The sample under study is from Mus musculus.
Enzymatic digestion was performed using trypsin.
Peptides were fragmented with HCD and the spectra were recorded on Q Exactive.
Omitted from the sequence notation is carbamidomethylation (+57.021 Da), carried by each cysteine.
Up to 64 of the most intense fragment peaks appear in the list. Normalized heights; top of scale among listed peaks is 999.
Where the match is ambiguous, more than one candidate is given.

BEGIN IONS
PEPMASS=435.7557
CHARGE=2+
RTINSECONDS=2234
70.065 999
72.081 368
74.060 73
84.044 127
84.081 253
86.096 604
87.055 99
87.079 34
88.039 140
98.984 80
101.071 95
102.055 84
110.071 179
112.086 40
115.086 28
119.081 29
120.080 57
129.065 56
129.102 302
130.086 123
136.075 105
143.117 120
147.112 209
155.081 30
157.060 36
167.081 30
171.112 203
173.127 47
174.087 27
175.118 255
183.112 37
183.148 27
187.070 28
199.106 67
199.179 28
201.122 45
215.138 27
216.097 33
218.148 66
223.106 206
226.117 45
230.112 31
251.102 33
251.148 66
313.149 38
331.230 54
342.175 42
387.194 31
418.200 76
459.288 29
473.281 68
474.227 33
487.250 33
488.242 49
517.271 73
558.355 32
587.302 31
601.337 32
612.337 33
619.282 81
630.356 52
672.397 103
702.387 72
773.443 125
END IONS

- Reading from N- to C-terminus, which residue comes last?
  Lysine, i.e. K.

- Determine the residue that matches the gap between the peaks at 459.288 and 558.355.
  Gap 99.067: valine (V), residue mass 99.068.

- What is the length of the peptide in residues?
  It contains 8 residues.

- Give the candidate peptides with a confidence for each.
  * PTNVQLAK | confident

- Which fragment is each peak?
  immonium P 70.065, immonium L/I 86.096, immonium V 72.081, y1-H2O 129.102, immonium K-NH3 84.081, y1 147.112, a2 171.112, immonium Q-NH3 84.044, y7 773.443, y1-NH3 130.086, y6 672.397, immonium N 87.055, immonium Q 101.071, immonium T 74.060, b2 199.106, y2 218.148, y3 331.230, y2-NH3 201.122, int NVQ 342.175, b3 313.149, int TN 216.097, y5 558.355, y4 459.288

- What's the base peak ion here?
  Peak at m/z 70.065, assigned immonium P: the immonium ion of proline.